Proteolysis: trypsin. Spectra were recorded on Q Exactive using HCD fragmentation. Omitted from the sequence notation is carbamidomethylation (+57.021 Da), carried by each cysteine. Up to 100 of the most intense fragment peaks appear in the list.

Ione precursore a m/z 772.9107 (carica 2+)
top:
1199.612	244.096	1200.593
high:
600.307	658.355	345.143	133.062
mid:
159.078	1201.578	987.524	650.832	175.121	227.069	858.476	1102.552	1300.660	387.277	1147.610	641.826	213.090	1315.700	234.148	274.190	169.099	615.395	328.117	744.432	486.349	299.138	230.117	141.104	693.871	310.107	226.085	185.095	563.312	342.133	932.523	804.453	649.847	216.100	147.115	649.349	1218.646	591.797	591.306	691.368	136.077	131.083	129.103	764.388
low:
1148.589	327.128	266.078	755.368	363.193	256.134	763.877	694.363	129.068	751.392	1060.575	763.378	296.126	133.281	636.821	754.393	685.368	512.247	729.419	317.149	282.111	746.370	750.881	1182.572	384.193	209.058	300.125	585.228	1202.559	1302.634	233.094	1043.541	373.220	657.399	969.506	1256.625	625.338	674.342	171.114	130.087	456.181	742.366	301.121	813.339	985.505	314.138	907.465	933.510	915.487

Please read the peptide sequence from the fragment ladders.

For the precursor at m/z 772.9107 in charge state 2+, the neutral mass is 1543.807 Da.

Starting from water plus a proton (19.018), the y series reads from the C-terminus:
y1 147.115: +128.097 = K
y2 234.148: +87.033 = S
y3 363.193: +129.045 = E
y5 563.312: +200.119 = a gap, perhaps L/I + S, or T + V
y6 691.368: +128.056 = Q
y7 804.453: +113.085 = L/I
y8 932.523: +128.070 = Q
y9 1060.575: +128.052 = Q
y10 1147.610: +87.035 = S
y11 1218.646: +71.036 = A
y12 1315.700: +97.054 = P
The gap from the last y ion to the whole peptide (MH+) is 229.11, which corresponds to a gap, perhaps Q + T

Reading the b ions from the N-terminus, with a proton (1.007) as the start:
b2 159.078: +158.071 = a gap, perhaps A + S, or G + T
b3 230.117: +71.039 = A

Partial sequence: [gap 158.071]APASQQLQ[gap 200.119]ESK. Mass does not tell L from I, so L stands for either.

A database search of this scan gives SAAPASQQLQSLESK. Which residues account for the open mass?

Gap 158.071 -> SA (158.069)
Gap 200.119 -> SL (200.116)
Peptide mass: 1543.784 Da (calculated).

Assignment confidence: near certain
Ion assignments: y1-H2O = 129.103; y1-NH3 = 130.087; a2 = 131.083; y1 = 147.115; b2 = 159.078; b3 = 230.117; y2 = 234.148; y3 = 363.193; y5 = 563.312; y12-H2O^2 = 649.349; y12-NH3^2 = 649.847; y12^2 = 658.355; y6-NH3 = 674.342; y13-NH3^2 = 685.368; y6 = 691.368; y13^2 = 693.871; parent-NH3^2 = 764.388; y7 = 804.453; y8-NH3 = 915.487; y8 = 932.523; y9-NH3 = 1043.541; y9 = 1060.575; y10 = 1147.610; y11 = 1218.646; y12 = 1315.700